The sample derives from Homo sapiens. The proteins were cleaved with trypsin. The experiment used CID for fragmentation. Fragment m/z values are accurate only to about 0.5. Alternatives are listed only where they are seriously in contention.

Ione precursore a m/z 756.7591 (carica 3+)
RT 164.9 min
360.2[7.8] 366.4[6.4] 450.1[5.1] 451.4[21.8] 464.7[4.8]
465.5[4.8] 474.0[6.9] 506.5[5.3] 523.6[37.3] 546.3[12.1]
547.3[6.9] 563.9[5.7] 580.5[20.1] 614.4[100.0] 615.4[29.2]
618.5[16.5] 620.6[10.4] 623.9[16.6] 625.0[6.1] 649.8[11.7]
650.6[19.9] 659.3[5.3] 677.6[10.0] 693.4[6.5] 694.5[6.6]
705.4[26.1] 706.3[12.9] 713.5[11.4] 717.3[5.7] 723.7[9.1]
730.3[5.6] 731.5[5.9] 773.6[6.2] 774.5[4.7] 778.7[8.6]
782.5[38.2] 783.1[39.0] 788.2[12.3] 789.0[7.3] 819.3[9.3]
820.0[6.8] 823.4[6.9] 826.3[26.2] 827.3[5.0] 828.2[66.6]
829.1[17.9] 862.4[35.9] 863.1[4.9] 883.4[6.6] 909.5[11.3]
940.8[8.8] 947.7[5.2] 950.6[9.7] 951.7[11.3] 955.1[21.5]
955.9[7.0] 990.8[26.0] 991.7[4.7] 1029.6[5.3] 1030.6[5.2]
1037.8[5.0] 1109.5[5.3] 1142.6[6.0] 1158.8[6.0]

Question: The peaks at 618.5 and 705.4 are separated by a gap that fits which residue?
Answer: The residue matching the gap of 86.9 is serine (S), residue mass 87.0.

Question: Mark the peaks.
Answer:
m/z 451.4: y1
m/z 614.4: y2
m/z 615.4: y2 isotope
m/z 618.5: b5
m/z 620.6: y8 2+ or b11-H2O 2+
m/z 677.6: y9 2+
m/z 705.4: b6
m/z 706.3: b6 isotope
m/z 713.5: y3
m/z 778.7: b14 2+
m/z 782.5: y11 2+
m/z 826.3: y12 2+
m/z 828.2: b15 2+
m/z 909.5: b16 2+
m/z 1029.6: b9
m/z 1142.6: b10

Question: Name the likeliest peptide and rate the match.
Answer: LEFDLSPLNLDIGQVYK(+304.21)
Reliability: 99%

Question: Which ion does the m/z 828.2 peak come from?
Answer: The peak at m/z 828.2 is b15 2+: the first 15 residues (LEFDLSPLNLDIGQV), charge 2+.

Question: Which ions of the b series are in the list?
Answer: b5, b6, b9, b10, b14, b15 and b16.

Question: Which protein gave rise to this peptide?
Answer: L-aminoadipate-semialdehyde dehydrogenase-phosphopantetheinyl transferase (AASDHPPT, Q9NRN7), residues 198 to 214.

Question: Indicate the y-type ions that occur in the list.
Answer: y1, y2, y3, y9, y11 and y12.